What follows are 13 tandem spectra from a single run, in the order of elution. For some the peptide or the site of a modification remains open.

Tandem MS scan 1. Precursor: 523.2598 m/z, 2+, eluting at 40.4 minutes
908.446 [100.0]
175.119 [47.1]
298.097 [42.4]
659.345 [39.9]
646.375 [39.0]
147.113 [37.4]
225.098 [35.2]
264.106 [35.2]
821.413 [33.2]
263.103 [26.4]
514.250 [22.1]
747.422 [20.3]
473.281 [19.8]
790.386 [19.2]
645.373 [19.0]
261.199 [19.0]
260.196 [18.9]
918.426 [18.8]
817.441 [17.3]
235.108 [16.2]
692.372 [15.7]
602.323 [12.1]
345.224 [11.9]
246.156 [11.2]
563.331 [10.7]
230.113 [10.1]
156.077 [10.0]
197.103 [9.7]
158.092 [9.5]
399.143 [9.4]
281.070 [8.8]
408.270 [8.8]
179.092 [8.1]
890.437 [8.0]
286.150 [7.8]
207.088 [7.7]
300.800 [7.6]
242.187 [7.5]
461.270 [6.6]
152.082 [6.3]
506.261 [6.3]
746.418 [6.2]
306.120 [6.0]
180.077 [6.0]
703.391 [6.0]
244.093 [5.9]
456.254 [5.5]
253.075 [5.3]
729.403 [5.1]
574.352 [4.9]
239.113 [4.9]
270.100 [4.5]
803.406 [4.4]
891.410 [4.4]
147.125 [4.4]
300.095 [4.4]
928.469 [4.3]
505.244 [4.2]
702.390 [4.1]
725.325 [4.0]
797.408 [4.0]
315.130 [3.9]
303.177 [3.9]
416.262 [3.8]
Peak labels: 175.119 [y1 +R], 303.177 [y2 +Q], 416.262 [y3 +L], 563.331 [y4 +F], 692.372 [y5 +E], 821.413 [y6 +E], 908.446 [y7 +S], 225.098 [b2 +HS], 158.092 [y1-17], 286.150 [y2-17], 803.406 [y6-18], 890.437 [y7-18], 207.088 [b2-18], 725.325 [b6-18], 197.103 [a2], 514.250 [p-18(2+)]
Candidates: {"HSEEFLQR": 0.90}
Matched intensity: 35%; Precursor neutral mass: 1044.505 Da

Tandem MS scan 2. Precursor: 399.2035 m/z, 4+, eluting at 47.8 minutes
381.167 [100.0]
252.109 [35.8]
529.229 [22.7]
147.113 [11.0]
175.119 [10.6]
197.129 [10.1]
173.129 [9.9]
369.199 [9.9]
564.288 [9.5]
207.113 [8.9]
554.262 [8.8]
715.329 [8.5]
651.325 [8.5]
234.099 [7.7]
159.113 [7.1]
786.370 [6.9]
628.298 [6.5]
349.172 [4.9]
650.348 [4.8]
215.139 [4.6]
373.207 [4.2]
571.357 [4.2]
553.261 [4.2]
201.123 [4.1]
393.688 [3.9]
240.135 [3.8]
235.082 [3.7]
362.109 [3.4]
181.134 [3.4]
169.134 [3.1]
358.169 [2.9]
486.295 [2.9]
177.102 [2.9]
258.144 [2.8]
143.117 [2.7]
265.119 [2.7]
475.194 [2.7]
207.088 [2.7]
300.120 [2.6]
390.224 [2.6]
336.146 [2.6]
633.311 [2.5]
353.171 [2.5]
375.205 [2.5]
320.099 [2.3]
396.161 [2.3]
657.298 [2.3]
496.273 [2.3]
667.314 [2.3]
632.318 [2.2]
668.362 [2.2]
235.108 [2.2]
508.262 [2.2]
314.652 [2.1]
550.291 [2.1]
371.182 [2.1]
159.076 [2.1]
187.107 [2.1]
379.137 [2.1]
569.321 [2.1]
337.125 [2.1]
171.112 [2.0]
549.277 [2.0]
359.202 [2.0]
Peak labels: 175.119 [y1 +R], 369.199 [y3 +GH], 529.229 [y4 +C(cam)], 265.119 [y4(2+)], 628.298 [y5 +V], 314.652 [y5(2+)], 715.329 [y6 +S], 358.169 [y6(2+)], 786.370 [y7 +A], 393.688 [y7(2+)], 396.161 [b4], 379.137 [b4-17], 240.135 [internal VAS-18], 258.144 [internal VAS]
Candidates: {"NSGHIVTVASVC(cam)GHR": 0.99}
Matched intensity: 21%; Precursor neutral mass: 1592.785 Da

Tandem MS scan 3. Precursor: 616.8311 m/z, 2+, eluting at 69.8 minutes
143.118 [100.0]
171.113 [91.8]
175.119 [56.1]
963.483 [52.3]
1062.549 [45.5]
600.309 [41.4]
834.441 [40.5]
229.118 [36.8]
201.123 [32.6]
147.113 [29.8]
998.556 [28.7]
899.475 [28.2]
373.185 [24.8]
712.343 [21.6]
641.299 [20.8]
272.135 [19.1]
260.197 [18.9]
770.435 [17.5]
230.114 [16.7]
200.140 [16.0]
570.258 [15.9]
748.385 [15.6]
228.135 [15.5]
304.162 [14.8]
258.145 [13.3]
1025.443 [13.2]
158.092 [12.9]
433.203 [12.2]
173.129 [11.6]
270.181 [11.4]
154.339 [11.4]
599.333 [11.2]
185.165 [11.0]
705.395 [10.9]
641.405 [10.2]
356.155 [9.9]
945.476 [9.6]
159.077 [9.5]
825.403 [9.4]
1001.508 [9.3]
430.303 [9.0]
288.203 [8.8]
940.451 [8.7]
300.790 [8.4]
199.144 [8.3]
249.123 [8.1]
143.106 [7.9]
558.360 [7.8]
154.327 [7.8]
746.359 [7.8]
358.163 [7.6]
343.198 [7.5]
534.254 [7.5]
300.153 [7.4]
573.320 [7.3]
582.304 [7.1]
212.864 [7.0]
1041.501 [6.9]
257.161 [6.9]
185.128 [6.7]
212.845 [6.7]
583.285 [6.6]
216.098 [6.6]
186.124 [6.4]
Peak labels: 147.113 [y1 +K], 260.197 [y2 +L], 430.303 [y4 +GL], 558.360 [y5 +Q], 705.395 [y6 +M(ox)], 834.441 [y7 +E], 963.483 [y8 +E], 1062.549 [y9 +V], 171.113 [b2 +AV], 270.181 [b3 +V], 770.435 [y7-64], 945.476 [y8-18], 998.556 [y9-64], 143.118 [a2], 358.163 [internal VEE]
Candidates: {"AVVEEM(ox)QGLLK": 0.99}
Matched intensity: 42%; Precursor neutral mass: 1231.648 Da
Looks chimeric with: KFEEFQTDLAAHEER, charge 3, m/z 617.30; its peaks: 175.119 [y1], 304.162 [y2], 433.203 [y3], 534.254 [b4], 641.299 [y5], 712.343 [y6], 940.451 [y8], 1041.501 [y9]

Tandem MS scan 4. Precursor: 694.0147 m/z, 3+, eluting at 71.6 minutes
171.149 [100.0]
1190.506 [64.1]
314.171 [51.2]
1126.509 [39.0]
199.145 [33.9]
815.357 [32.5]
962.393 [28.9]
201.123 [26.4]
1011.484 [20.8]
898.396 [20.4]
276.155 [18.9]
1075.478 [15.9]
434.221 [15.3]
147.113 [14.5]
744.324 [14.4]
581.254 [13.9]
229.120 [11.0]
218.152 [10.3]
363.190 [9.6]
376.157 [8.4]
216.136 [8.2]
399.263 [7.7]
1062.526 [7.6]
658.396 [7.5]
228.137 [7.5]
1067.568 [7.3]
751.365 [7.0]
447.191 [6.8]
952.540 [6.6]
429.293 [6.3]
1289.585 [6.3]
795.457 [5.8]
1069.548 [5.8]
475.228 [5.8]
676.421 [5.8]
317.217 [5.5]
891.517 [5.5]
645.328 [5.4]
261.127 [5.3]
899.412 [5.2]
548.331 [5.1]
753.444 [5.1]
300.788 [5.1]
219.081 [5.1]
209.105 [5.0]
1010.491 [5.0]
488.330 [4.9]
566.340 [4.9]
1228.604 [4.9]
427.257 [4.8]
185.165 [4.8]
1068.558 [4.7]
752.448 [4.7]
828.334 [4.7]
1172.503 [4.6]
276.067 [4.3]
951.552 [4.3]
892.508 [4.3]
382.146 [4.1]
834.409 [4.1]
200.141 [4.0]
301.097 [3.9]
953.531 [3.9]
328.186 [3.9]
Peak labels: 147.113 [y1 +K], 218.152 [y2 +A], 317.217 [y3 +V], 658.396 [y7], 795.457 [y8 +H], 228.137 [b2 +IN], 1068.558 [b9], 201.123 [y2-17], 200.141 [a2]
Candidates: {"INM(ox)AHLC(cam)IVGC(cam)HAVNGVAK": 0.90}
Matched intensity: 11%; Precursor neutral mass: 2079.022 Da

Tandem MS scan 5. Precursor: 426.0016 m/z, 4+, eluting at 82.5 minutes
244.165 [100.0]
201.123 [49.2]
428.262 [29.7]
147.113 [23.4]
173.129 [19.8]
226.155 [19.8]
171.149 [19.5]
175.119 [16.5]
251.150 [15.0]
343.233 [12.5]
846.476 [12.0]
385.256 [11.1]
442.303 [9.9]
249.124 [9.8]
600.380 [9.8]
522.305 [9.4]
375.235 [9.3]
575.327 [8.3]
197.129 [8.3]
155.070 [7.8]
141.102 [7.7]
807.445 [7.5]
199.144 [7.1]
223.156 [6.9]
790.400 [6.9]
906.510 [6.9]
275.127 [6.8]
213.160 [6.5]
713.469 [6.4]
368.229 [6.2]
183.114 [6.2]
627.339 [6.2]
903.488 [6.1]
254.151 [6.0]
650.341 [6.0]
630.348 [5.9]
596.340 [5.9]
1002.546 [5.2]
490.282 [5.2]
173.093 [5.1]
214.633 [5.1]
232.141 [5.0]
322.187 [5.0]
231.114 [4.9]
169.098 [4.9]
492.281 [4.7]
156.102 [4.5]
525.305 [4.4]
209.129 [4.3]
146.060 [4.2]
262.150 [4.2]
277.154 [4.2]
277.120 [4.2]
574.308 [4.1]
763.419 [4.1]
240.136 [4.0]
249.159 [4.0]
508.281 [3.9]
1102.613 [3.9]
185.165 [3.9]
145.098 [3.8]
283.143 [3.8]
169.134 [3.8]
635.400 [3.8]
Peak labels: 147.113 [y1 +K], 244.165 [y2 +P], 343.233 [y3 +V], 442.303 [y4 +V], 428.262 [y7(2+) +HYL], 525.305 [b5], 596.340 [b6 +A], 846.476 [b8 +LH], 492.281 [b9(2+) +H], 630.348 [b11(2+) +YL], 226.155 [y2-18], 508.281 [b5-17], 254.151 [b5-18(2+)], 201.123 [a2], 141.102 [internal PA-28], 169.098 [internal PA], 169.134 [internal VP-28], 171.149 [internal VV-28], 185.165 [internal LV-28], 197.129 [internal VP], 199.144 [internal VV], 213.160 [internal LV], 223.156 [internal LH-28], 240.136 [internal PAA], 249.159 [internal YL-28], 251.150 [internal LH], 275.127 [internal HH], 277.154 [internal YL], 322.187 [internal ALH], 368.229 [internal KPAA], 627.339 [internal PAALHH]
Candidates: {"DIKPAALHHYLVVPK": 0.99}
Matched intensity: 65%; Precursor neutral mass: 1699.977 Da

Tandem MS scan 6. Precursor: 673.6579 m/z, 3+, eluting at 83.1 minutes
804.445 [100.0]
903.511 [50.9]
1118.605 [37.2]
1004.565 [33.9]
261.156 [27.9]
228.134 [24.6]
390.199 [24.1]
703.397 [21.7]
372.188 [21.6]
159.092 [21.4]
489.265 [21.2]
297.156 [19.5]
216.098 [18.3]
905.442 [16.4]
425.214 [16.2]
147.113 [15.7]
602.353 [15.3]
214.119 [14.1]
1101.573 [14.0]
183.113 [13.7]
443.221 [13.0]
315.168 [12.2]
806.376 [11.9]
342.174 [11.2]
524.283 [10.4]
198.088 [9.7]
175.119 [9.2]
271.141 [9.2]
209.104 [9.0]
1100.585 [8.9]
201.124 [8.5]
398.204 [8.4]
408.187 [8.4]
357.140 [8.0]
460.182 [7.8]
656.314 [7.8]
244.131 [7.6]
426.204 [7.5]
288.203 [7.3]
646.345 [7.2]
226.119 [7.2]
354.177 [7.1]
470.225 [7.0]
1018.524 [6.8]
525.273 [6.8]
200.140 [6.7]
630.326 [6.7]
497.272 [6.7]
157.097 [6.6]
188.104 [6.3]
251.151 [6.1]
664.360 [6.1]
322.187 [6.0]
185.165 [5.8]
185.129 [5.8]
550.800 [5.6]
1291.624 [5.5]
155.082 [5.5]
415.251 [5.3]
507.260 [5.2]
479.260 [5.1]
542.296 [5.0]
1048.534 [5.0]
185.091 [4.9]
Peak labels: 175.119 [y1 +R], 288.203 [y2 +I], 646.345 [y5 +DDK], 806.376 [y6 +C(cam)], 905.442 [y7 +V], 1018.524 [y8 +I], 1291.624 [y10 +SW], 200.140 [y3-17(2+)], 315.168 [y5-17(2+)], 159.092 [imm(W)]
Candidates: {"QASPSQESWIVC(cam)DDKIR": 0.90}
Matched intensity: 12%; Precursor neutral mass: 2017.952 Da
Looks chimeric with: AGVNTVTTLVENK, charge 2, m/z 673.37; its peaks: 147.113 [y1], 228.134 [b3], 261.156 [y2], 342.174 [b4], 443.221 [b5], 489.265 [y4], 703.397 [y6], 903.511 [y8]

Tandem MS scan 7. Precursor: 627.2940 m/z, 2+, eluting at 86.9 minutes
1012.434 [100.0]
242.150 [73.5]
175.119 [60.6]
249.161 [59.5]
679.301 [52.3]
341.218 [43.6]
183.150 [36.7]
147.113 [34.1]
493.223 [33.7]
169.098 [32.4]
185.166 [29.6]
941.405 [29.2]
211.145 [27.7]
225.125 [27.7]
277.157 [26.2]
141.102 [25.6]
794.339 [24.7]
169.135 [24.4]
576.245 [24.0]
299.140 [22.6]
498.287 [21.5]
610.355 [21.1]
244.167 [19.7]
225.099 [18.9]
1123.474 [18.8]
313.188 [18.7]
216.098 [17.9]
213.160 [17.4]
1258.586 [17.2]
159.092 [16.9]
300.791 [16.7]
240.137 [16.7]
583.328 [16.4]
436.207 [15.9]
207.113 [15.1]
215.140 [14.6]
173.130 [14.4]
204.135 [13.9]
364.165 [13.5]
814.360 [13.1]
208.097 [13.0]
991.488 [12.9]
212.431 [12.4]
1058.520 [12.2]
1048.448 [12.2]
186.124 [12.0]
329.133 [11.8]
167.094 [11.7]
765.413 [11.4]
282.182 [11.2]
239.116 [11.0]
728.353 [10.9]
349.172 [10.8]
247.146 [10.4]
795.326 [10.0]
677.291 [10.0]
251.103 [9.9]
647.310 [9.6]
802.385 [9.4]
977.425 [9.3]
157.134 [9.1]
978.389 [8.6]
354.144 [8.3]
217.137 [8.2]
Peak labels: 147.113 [y1 +K], 349.172 [y3 +SD], 436.207 [y4 +S], 493.223 [y5 +G], 679.301 [y6 +W], 794.339 [y7 +D], 941.405 [y8 +F], 1012.434 [y9 +A], 242.150 [b2 +LQ], 313.188 [b3 +A], 1123.474 [y10-17], 225.125 [b2-17], 159.092 [imm(W)]
Candidates: {"LQAFDWGSSDK": 0.99}
Matched intensity: 33%; Precursor neutral mass: 1252.573 Da

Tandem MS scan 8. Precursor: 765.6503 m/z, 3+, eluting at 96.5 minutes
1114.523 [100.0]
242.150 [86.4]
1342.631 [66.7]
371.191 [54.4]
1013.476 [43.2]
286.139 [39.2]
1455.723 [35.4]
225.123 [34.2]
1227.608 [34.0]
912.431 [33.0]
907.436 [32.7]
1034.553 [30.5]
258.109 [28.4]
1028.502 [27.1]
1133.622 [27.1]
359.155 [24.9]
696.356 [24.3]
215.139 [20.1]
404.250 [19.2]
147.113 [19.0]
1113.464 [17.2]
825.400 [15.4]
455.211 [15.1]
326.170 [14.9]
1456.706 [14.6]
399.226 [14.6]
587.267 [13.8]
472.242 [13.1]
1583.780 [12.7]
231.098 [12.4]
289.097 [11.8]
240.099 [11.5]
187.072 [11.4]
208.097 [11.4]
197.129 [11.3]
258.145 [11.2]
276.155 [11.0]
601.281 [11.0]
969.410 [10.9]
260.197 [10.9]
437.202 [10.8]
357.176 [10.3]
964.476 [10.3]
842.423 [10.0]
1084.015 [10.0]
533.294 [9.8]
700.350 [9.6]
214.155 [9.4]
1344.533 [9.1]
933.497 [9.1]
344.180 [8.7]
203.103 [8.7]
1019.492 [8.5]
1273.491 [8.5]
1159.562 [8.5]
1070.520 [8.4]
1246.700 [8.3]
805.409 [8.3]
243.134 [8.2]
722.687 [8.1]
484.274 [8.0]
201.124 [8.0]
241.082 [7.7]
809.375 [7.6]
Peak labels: 147.113 [y1 +K], 809.375 [y7], 969.410 [y8 +C(cam)], 1113.464 [y10 +GS], 1273.491 [y11 +C(cam)], 1344.533 [y12 +A]
Candidates: {"GMC(cam)QLITM(ox)AC(cam)GSC(cam)SNENAFK": 0.55, "GM(ox)C(cam)QLITMAC(cam)GSC(cam)SNENAFK": 0.35}
These differ only in where the modification sits.
Precursor neutral mass: 2293.929 Da
Looks chimeric with: IQEITEQLDITTSEYEKEK, charge 3, m/z 766.38; its peaks: 242.150 [b2], 276.155 [y2], 371.191 [b3], 404.250 [y3], 484.274 [b4], 533.294 [y4], 696.356 [y5], 825.400 [y6], 842.423 [b7], 912.431 [y7], 1013.476 [y8], 1114.523 [y9], 1227.608 [y10], 1342.631 [y11], 1455.723 [y12], 1583.780 [y13]

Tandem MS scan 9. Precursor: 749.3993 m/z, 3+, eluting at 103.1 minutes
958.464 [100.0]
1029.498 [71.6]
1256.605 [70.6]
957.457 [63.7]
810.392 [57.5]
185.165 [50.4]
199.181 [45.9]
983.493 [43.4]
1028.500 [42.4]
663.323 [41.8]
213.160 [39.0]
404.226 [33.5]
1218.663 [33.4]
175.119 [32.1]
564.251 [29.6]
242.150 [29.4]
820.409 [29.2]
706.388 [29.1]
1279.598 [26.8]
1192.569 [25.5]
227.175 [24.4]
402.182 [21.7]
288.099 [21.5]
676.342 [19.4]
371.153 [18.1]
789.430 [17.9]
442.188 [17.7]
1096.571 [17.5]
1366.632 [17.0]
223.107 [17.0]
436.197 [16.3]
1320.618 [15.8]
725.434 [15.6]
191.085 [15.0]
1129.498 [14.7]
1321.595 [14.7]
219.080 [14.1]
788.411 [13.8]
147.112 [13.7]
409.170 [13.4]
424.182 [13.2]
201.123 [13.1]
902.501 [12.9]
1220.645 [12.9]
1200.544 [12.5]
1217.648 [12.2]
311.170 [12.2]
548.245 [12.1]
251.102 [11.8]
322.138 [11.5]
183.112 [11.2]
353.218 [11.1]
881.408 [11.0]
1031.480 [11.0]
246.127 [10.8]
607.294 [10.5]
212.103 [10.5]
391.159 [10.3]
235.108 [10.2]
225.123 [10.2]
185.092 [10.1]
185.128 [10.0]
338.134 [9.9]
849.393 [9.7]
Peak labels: 175.119 [y1 +R], 548.245 [y4 +EPM(ox)], 676.342 [y5 +K], 789.430 [y6 +L], 902.501 [y7 +I], 1031.480 [b9], 402.182 [y3-17], 725.434 [y6-64], 607.294 [b11-18(2+)]
Candidates: {"IPEHDLDPNVTIILKEPM(ox)R": 0.90}
Matched intensity: 10%; Precursor neutral mass: 2245.176 Da
Looks chimeric with: MSSYAFFVQTC(cam)R, charge 2, m/z 748.84; its peaks: 219.080 [b2], 436.197 [y3], 564.251 [y4], 663.323 [y5], 810.392 [y6], 957.457 [y7], 1028.500 [y8]

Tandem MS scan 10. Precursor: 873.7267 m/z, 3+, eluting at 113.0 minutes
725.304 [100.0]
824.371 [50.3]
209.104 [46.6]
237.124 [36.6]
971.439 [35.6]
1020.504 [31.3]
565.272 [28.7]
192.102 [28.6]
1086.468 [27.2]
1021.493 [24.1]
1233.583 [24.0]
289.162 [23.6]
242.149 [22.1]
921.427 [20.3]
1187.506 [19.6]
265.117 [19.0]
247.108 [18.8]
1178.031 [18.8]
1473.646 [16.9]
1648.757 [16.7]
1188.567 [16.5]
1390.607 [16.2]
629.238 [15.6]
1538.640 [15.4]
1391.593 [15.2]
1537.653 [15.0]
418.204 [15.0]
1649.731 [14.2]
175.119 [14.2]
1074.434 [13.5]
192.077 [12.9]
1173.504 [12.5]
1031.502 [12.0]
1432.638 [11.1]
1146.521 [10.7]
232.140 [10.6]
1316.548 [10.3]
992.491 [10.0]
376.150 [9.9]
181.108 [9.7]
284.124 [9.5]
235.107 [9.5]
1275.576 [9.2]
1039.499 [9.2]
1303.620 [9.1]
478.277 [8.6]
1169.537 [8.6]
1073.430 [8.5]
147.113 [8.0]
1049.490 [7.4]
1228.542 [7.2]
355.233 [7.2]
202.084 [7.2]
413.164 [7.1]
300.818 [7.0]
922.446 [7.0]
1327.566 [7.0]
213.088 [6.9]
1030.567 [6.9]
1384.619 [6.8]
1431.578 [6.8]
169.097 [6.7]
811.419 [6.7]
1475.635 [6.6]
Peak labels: 175.119 [y1 +R], 232.140 [y2 +G], 289.162 [y3 +G], 418.204 [y4 +E], 565.272 [y5 +F], 725.304 [y6 +C(cam)], 824.371 [y7 +V], 971.439 [y8 +F], 1086.468 [y9 +D], 1187.506 [y10 +T], 1316.548 [y11 +E], 1431.578 [y12 +D], 1178.031 [y20(2+)], 1228.542 [y21(2+) +T], 265.117 [b2 +YT], 921.427 [b7], 1020.504 [b8 +V], 1303.620 [b11 +PAD], 1432.638 [b12 +E], 1648.757 [b14 +TD], 247.108 [b2-18], 376.150 [b3-18], 237.124 [a2], 169.097 [internal PA], 284.124 [internal PAD], 413.164 [internal PADE], 629.238 [internal PADETD]
Candidates: {"YTEEELRVPADETDFVC(cam)FEGGR": 0.99}
Matched intensity: 55%; Precursor neutral mass: 2618.158 Da
Looks chimeric with: AHM(ox)DEDGYFWFVGR, charge 2, m/z 873.37; its peaks: 209.104 [b2], 478.277 [y4], 811.419 [y6], 1031.502 [y8], 1275.576 [y10], 1390.607 [y11]

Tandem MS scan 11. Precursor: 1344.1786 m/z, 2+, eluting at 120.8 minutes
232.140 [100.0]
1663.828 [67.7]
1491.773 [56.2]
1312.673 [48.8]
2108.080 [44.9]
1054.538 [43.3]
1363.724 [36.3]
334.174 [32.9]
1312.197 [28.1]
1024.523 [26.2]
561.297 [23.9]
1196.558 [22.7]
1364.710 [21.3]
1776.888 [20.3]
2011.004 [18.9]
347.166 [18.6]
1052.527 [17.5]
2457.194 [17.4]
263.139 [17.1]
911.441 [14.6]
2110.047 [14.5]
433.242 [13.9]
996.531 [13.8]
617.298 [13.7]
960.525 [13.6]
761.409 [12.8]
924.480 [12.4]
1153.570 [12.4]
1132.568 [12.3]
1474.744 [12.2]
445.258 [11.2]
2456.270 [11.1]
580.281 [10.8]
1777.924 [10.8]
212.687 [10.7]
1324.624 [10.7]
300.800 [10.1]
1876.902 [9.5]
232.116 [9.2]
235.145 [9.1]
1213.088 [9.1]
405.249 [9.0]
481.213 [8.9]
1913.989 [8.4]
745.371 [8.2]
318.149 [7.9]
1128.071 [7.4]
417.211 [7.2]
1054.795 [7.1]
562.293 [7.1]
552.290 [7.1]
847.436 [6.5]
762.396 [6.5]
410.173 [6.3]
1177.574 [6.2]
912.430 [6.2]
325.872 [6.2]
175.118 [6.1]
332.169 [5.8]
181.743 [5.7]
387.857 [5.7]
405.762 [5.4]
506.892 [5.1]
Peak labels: 175.118 [y1 +R], 232.140 [y2 +G], 347.166 [y3 +D], 561.297 [y5 +TL], 761.409 [y7 +TV], 924.480 [y8 +Y], 1052.527 [y10 +GA], 1153.570 [y11 +T], 1363.724 [y13 +PL], 1491.773 [y14 +Q], 1663.828 [y16 +GD], 1776.888 [y17 +I], 1913.989 [y18 +H], 2011.004 [y19 +P], 2108.080 [y20 +P], 1054.538 [y20(2+)], 1128.071 [y21(2+) +M(ox)], 1177.574 [y22(2+) +V], 263.139 [b2 +YV], 334.174 [b3 +A], 433.242 [b4 +V], 580.281 [b5 +M(ox)], 911.441 [b8 +PPH], 1024.523 [b9 +I], 1196.558 [b11 +GD], 1324.624 [b12 +Q], 1474.744 [y14-17], 960.525 [b9-64], 1132.568 [b11-64], 2110.047 [b20-17], 235.145 [a2], 405.249 [a4], 996.531 [a9], 318.149 [internal AVM(ox)], 332.169 [internal PPH], 617.298 [internal PPHIGD]
Candidates: {"YVAVM(ox)PPHIGDQPLTGAYTVTLDGR": 0.99}
Matched intensity: 72%; Precursor neutral mass: 2686.343 Da

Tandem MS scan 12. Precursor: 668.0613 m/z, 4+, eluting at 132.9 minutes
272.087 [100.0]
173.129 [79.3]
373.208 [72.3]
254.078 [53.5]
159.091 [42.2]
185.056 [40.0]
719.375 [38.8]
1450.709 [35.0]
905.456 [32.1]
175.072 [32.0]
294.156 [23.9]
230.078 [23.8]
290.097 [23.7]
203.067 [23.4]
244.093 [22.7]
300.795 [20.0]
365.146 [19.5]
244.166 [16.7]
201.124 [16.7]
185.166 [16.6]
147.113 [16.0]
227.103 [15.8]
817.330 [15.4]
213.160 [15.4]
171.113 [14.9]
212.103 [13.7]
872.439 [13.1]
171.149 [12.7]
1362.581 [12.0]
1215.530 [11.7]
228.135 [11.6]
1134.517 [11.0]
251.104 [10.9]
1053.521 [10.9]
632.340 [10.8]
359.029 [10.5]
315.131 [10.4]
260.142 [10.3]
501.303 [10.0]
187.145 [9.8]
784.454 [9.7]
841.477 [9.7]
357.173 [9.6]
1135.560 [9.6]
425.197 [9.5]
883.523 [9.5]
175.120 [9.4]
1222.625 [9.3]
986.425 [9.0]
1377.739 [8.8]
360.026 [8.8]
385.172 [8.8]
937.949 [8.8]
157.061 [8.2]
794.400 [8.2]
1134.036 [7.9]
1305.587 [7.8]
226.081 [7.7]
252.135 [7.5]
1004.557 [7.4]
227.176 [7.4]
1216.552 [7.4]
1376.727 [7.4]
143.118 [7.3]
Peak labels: 147.113 [y1 +K], 373.208 [y3 +PE], 501.303 [y4 +K], 632.340 [y5 +M], 719.375 [y6 +S], 905.456 [y7 +W], 1222.625 [y10 +GLF], 1450.709 [y12 +PM], 794.400 [y13(2+) +H], 872.439 [y15(2+) +GV], 937.949 [y16(2+) +M], 1134.036 [y20(2+)], 203.067 [b2 +DS], 290.097 [b3 +S], 185.056 [b2-18], 272.087 [b3-18], 385.172 [b4-18], 175.072 [a2], 143.118 [internal LG-28], 171.113 [internal LG], 173.129 [internal SL-28], 201.124 [internal SL], 227.103 [internal PE], 228.135 [internal LGG], 230.078 [internal GGD], 260.142 [internal MK], 294.156 [internal GVH], 425.197 [internal MGVH], 159.091 [imm(W)]
Candidates: {"DSSLGGDYMGVHPMGLFWSMKPEK": 0.99}
Matched intensity: 63%; Precursor neutral mass: 2668.216 Da

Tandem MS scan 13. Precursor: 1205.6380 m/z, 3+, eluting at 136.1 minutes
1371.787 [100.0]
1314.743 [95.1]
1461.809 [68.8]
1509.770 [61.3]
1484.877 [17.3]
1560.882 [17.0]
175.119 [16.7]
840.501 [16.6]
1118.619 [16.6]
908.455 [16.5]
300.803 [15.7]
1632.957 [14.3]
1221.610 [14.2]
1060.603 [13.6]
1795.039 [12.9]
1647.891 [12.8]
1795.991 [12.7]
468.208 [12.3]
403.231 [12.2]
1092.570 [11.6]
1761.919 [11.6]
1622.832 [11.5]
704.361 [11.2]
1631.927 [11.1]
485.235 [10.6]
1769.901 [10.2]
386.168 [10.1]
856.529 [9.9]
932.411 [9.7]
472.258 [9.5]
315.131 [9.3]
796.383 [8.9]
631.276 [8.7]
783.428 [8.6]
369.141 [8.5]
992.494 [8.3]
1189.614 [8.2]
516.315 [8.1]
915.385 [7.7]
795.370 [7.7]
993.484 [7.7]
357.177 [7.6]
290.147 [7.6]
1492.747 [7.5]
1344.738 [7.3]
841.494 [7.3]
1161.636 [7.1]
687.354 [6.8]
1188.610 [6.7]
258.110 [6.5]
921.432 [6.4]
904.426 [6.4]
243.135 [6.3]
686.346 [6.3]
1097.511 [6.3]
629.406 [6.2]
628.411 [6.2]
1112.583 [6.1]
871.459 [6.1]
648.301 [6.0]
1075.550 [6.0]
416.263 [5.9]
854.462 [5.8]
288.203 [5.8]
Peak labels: 175.119 [y1 +R], 288.203 [y2 +L], 416.263 [y3 +Q], 628.411 [y5 +IV], 840.501 [y7 +PD], 1509.770 [y13], 1622.832 [y14 +L], 1769.901 [y15 +F], 921.432 [b8], 992.494 [b9 +A], 1492.747 [y13-17], 1075.550 [y20-17(2+)], 904.426 [b8-17]
Candidates: {"MSQYANLLAAQGSIAAALAFLPDNTNQPDIVQLR": 0.90}
Matched intensity: 19%; Precursor neutral mass: 3613.892 Da

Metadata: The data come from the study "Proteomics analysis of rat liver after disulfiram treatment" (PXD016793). Organism(s): Rattus norvegicus. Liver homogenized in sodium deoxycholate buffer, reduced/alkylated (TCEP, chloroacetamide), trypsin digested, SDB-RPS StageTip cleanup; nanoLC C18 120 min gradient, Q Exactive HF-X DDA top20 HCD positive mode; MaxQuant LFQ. The sample: strain: Sprague-Dawley; material: liver; treatment: none (standard diet alone); dose: 0 mg/kg body weight; medium: standard diet; time: 12 weeks. The protease here was trypsin. Which fragmentation method? HCD.